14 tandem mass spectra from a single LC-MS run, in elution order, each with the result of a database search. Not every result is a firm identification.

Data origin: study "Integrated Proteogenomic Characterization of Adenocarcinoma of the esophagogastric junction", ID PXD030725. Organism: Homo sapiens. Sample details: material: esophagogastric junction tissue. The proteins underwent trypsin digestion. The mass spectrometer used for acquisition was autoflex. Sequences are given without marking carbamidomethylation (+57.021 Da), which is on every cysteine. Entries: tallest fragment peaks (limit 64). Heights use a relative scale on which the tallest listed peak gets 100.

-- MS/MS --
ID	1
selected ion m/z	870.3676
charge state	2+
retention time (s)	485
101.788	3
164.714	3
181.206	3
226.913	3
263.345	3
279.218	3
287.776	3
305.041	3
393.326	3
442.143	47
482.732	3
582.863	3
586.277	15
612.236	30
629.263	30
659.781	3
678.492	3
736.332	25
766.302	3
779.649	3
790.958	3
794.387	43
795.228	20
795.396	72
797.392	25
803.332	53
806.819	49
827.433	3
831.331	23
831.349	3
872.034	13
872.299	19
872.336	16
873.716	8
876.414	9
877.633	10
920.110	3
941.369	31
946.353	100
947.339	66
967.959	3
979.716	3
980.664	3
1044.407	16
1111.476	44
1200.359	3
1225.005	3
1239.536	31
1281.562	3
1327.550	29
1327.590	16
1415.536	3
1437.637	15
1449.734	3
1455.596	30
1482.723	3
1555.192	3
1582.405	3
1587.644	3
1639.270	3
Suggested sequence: HFESQSDDPHFHEK
ID confidence: 90%
PTMs: none
Error: -7.4 ppm
Marked peaks: [(612.236, "b5-NH3"), (629.263, "b5"), (794.387, "y6"), (803.332, "a7"), (831.331, "b7"), (946.353, "b8"), (1111.476, "y9"), (1239.536, "y10"), (1327.550, "b11"), (1455.596, "y12")]

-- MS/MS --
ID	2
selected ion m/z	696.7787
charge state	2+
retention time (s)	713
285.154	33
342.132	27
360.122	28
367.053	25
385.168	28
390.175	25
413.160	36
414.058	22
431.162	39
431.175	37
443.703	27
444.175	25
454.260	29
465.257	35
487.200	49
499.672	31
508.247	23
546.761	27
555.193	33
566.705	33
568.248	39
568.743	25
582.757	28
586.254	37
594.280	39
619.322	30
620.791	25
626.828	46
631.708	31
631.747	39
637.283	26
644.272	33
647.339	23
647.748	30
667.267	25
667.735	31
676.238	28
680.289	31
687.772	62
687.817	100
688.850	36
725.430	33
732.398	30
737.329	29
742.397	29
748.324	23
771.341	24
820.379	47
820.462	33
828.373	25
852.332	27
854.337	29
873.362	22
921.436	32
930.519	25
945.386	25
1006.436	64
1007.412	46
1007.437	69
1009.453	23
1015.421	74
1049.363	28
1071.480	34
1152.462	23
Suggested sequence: M(ox)ETAAATCYACK
ID confidence: 90%
PTMs: oxidation on M1
Error: -6.5 ppm
Marked peaks: [(360.122, "b3-H2O"), (431.162, "b4-H2O"), (687.772, "parent-H2O²⁺"), (852.332, "b8"), (873.362, "y7"), (1015.421, "y9")]

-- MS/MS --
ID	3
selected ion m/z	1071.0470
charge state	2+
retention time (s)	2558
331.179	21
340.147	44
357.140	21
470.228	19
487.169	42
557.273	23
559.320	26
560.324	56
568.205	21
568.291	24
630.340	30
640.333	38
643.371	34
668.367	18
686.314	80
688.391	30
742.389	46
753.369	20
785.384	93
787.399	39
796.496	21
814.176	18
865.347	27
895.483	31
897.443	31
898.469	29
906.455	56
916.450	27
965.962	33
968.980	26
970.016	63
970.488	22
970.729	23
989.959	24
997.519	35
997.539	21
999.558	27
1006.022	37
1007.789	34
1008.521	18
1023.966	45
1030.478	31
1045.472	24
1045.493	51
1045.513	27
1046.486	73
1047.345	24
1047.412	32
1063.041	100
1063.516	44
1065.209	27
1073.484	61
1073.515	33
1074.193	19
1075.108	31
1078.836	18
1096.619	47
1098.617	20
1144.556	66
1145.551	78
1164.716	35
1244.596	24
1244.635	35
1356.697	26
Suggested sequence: MAKPEEVLVVENDQGEVVR
ID confidence: 99%
PTMs: none
Error: -1.9 ppm
Marked peaks: [(331.179, "b3"), (557.273, "b5"), (559.320, "y5"), (686.314, "b6"), (785.384, "b7"), (897.443, "y16-NH3²⁺"), (898.469, "b8"), (916.450, "y8"), (970.016, "y17²⁺"), (997.539, "b9"), (1045.493, "y9"), (1096.619, "b10"), (1144.556, "y10"), (1145.551, "y10+i"), (1356.697, "y12")]

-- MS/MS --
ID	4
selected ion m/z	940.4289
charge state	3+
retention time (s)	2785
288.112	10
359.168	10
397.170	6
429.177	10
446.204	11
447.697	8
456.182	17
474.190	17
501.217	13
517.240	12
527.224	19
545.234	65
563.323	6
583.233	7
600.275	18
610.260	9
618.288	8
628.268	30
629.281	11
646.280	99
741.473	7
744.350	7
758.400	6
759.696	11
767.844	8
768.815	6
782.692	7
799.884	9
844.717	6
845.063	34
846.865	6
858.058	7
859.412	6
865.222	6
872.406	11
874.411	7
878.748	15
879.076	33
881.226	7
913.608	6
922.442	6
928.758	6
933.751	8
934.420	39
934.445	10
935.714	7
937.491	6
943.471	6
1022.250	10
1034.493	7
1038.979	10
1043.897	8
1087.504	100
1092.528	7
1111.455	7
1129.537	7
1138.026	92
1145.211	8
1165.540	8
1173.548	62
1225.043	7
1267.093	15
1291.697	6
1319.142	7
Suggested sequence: GETWATPNCSEATCEGNNVISLRPR
ID confidence: 90%
PTMs: only the fixed ones
Error: -4.0 ppm
Marked peaks: [(359.168, "TWA internal"), (446.204, "a4"), (456.182, "b4-H2O"), (474.190, "b4"), (517.240, "a5"), (527.224, "b5-H2O"), (545.234, "b5"), (563.323, "y10²⁺"), (618.288, "a6"), (628.268, "b6-H2O"), (646.280, "b6"), (741.473, "y6"), (934.420, "parent-H2O³⁺"), (1038.979, "y18²⁺"), (1087.504, "y19²⁺"), (1138.026, "y20²⁺"), (1173.548, "y21²⁺")]

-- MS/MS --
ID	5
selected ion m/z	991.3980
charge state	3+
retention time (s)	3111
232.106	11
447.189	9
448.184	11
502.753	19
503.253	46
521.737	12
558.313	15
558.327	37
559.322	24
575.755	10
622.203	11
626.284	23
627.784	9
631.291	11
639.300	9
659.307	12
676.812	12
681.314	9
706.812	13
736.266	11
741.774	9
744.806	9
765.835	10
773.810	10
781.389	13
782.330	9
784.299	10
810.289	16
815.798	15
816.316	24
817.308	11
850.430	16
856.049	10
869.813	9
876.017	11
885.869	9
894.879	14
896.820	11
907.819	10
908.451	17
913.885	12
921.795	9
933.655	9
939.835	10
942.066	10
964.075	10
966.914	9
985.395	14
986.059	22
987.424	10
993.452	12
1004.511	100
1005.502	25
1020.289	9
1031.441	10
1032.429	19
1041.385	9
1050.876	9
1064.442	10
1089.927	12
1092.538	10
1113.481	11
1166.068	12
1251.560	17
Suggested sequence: FSDCWNTEGSYDCVCSPGYEPVSGAK
ID confidence: 90%
PTMs: only the fixed ones
Error: -0.5 ppm
Marked peaks: [(447.189, "PGYE internal"), (502.753, "y10²⁺"), (558.327, "y6"), (626.284, "y12²⁺"), (810.289, "b6"), (850.430, "y8"), (885.869, "y16-H2O²⁺"), (894.879, "y16²⁺"), (966.914, "y18²⁺"), (985.395, "parent-H2O³⁺"), (1004.511, "y10"), (1031.441, "y19²⁺"), (1251.560, "y12")]

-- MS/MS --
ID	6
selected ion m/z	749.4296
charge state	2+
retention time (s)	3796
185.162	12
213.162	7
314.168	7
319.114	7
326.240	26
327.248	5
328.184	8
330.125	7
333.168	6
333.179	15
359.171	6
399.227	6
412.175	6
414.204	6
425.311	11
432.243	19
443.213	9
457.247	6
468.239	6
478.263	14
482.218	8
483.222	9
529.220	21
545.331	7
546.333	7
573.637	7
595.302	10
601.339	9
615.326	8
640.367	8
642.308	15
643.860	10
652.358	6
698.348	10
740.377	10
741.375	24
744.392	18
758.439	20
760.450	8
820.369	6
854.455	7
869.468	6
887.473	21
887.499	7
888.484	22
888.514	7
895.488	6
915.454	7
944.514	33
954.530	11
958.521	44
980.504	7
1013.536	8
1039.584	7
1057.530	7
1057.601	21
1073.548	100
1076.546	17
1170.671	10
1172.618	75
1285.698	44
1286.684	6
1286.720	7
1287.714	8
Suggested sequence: VIIVDAENVLVADK
ID confidence: 99%
PTMs: none
Error: -0.2 ppm
Marked peaks: [(185.162, "a2"), (213.162, "b2"), (326.240, "b3"), (328.184, "IVD internal"), (333.179, "y3"), (425.311, "b4"), (432.243, "y4"), (545.331, "y5"), (758.439, "y7"), (854.455, "b8"), (869.468, "y8-H2O"), (887.473, "y8"), (888.484, "y8+i"), (958.521, "y9"), (1073.548, "y10"), (1172.618, "y11"), (1285.698, "y12")]

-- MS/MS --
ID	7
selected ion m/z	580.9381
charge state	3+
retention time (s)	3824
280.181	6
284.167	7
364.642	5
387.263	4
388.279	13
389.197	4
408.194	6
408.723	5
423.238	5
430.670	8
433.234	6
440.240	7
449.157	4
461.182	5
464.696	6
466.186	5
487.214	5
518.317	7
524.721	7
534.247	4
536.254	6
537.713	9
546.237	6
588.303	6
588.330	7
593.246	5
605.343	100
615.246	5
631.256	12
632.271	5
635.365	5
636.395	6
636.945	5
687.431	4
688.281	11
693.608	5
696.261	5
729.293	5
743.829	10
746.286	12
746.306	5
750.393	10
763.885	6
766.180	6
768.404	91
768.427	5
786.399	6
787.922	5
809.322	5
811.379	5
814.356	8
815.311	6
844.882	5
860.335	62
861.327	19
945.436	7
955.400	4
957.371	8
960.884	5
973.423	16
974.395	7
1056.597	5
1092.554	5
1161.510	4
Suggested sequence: MHQSFDNLYSMVLR
ID confidence: 90%
PTMs: none
Error: -11.4 ppm
Marked peaks: [(364.642, "b6-H2O²⁺"), (430.670, "b7²⁺"), (466.186, "b4-H2O"), (487.214, "b8²⁺"), (518.317, "y4"), (605.343, "y5"), (631.256, "b5"), (746.286, "b6"), (750.393, "y6-H2O"), (768.404, "y6"), (860.335, "b7"), (955.400, "b8-H2O"), (973.423, "b8"), (1092.554, "y9-H2O")]

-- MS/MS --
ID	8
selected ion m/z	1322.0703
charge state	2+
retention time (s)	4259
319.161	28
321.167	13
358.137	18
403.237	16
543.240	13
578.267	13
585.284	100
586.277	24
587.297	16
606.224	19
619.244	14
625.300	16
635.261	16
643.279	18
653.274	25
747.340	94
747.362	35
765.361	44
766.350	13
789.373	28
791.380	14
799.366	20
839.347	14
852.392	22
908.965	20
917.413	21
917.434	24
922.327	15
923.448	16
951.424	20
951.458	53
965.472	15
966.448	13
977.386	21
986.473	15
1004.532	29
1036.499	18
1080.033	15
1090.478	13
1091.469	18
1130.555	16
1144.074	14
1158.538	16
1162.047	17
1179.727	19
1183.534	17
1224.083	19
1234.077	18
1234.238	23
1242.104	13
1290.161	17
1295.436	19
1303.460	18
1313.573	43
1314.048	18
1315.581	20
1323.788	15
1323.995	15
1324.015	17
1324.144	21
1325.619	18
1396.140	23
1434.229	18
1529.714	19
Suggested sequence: NYCLTLWCENTVGDQGFPDEPK
ID confidence: 90%
PTMs: only the fixed ones
Error: -5.9 ppm
Marked peaks: [(358.137, "GDQG internal"), (585.284, "y5"), (586.277, "y11-NH3²⁺"), (635.261, "b5-NH3"), (747.340, "b6-H2O"), (765.361, "b6"), (789.373, "y7"), (917.434, "y8"), (951.424, "b7"), (1183.534, "y20²⁺"), (1313.573, "parent-NH3²⁺")]

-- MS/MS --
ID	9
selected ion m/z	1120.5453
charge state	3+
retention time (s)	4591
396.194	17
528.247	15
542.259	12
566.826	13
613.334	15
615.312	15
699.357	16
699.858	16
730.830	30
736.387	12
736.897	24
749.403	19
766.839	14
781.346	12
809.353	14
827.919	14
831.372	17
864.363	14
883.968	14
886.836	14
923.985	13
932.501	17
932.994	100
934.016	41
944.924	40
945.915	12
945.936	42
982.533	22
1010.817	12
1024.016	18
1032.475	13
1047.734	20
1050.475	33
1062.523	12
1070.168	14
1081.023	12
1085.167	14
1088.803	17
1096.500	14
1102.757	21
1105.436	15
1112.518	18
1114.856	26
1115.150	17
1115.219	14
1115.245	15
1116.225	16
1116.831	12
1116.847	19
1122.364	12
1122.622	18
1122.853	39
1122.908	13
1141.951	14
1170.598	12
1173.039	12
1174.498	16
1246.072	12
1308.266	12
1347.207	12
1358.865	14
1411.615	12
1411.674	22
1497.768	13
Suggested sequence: KQGSTTDNACHLFAELDPNQPASAIVNFVSK
ID confidence: 60%
Runners-up: another sequence or form, probability 40%
Marked peaks: [(566.826, "y11²⁺"), (730.830, "b13²⁺"), (736.387, "y14²⁺"), (944.924, "b17²⁺"), (1024.016, "y19²⁺"), (1050.475, "b19²⁺"), (1114.856, "parent-NH3³⁺")]

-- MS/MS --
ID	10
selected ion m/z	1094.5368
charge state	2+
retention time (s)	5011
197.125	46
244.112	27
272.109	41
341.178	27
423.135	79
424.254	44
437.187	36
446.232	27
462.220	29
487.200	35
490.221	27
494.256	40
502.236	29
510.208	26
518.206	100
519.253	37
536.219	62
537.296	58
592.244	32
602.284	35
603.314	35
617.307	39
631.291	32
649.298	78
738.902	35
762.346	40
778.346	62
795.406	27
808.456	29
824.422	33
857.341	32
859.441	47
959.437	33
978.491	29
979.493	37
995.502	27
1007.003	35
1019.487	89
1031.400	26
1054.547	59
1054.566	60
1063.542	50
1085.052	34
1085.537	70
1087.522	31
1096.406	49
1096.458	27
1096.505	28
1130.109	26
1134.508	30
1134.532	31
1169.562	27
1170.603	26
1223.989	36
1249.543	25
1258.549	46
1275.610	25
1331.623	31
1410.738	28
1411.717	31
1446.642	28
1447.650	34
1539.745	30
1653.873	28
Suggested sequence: M(ox)GMSIIEQLDPVSFSNYLK
ID confidence: 55%
Runners-up: MGM(ox)SIIEQLDPVSFSNYLK, probability 35%
The doubt is over which residue is modified.
Marked peaks under the best match: [(423.135, "b4"), (518.206, "b5-H2O"), (536.219, "b5"), (537.296, "y4"), (631.291, "b6-H2O"), (649.298, "b6"), (778.346, "b7"), (1019.487, "b9"), (1054.566, "y9"), (1085.537, "parent-H2O²⁺"), (1134.508, "b10"), (1169.562, "y10"), (1410.738, "y12"), (1539.745, "y13")]

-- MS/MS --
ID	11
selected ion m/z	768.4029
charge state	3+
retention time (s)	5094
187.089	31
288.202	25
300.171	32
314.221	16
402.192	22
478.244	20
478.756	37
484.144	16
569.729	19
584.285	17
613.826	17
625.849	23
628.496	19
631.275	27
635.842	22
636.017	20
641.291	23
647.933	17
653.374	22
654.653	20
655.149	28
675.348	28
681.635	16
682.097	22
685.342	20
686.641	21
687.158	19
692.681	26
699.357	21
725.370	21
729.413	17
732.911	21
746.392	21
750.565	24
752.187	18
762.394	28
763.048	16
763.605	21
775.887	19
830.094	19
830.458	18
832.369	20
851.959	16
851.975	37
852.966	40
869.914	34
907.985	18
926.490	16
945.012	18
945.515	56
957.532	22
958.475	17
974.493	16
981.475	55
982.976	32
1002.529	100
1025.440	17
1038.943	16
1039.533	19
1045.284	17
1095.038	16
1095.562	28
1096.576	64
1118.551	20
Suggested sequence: IWDSVTLNTLHVIGIGFFDR
ID confidence: 90%
PTMs: none
Error: -10.5 ppm
Marked peaks: [(300.171, "b2"), (584.285, "y4"), (762.394, "parent-H2O³⁺"), (851.959, "b16-NH3²⁺"), (851.975, "y15²⁺"), (945.012, "y17²⁺"), (1002.529, "y18²⁺"), (1095.562, "y19²⁺")]

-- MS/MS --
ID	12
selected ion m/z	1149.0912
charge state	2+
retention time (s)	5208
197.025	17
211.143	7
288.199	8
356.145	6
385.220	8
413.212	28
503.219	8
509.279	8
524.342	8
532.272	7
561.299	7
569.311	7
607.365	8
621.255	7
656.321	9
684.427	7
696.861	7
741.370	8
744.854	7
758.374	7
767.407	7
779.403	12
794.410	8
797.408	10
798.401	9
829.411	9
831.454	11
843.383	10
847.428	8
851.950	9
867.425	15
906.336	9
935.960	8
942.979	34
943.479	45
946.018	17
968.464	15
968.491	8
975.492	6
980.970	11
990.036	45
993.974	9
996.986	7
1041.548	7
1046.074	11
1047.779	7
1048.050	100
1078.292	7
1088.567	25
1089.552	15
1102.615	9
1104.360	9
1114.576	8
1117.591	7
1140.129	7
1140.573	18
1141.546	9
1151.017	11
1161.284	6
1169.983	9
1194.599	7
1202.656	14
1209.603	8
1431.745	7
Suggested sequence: AMPLPEEVTQILEENSDLIR
ID confidence: 90%
PTMs: none
Error: +2.5 ppm
Marked peaks: [(288.199, "y2"), (356.145, "PEE internal"), (829.411, "y7-NH3"), (867.425, "b8"), (942.979, "y16²⁺"), (943.479, "y16²⁺+i"), (968.464, "b9"), (975.492, "y8"), (1048.050, "y18²⁺"), (1088.567, "y9"), (1140.573, "parent-NH3²⁺"), (1209.603, "b11")]

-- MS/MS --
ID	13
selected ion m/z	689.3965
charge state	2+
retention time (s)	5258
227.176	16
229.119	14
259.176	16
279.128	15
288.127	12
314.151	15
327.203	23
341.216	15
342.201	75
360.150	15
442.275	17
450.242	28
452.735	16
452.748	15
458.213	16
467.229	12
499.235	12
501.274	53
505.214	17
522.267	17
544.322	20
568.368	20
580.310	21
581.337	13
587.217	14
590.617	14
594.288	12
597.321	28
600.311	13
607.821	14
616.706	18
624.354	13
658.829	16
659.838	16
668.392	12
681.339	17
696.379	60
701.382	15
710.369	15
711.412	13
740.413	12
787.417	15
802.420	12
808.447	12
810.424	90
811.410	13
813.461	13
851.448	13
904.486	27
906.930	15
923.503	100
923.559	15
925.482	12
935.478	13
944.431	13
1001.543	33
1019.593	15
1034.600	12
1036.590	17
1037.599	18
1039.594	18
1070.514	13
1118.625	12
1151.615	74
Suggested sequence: LIDILNVFFQR
ID confidence: 99%
PTMs: none
Error: -2.3 ppm
Marked peaks: [(227.176, "b2"), (327.203, "LNV internal"), (341.216, "ILN internal"), (342.201, "b3"), (450.242, "y3"), (522.267, "VFFQ internal"), (568.368, "b5"), (696.379, "y5"), (810.424, "y6"), (923.503, "y7"), (1036.590, "y8"), (1037.599, "y8+i"), (1151.615, "y9")]

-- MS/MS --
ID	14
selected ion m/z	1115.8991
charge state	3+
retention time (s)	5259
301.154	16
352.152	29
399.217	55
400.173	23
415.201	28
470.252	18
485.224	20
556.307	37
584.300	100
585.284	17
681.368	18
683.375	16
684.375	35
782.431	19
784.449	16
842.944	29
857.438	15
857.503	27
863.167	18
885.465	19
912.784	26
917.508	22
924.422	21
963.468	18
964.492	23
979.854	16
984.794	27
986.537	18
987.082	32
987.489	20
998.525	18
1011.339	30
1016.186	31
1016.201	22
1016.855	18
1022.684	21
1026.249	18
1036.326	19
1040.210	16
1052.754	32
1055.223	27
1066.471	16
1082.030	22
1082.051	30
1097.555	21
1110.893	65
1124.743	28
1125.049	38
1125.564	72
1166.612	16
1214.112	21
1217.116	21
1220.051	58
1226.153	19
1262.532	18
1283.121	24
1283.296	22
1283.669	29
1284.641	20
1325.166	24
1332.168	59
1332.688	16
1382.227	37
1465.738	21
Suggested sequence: DALVNAVVDSLSAYGSTVSNLQHSALMAPSSLK
ID confidence: 60%
Runners-up: another sequence or form, probability 40%
Marked peaks: [(399.217, "b4"), (556.307, "a6"), (584.300, "b6"), (683.375, "b7"), (782.431, "b8"), (917.508, "y9"), (964.492, "y19²⁺"), (986.537, "y10-H2O"), (1016.186, "y30³⁺"), (1097.555, "b11"), (1125.049, "y22²⁺"), (1166.612, "b12-H2O"), (1332.168, "y26²⁺"), (1465.738, "y29-NH3²⁺")]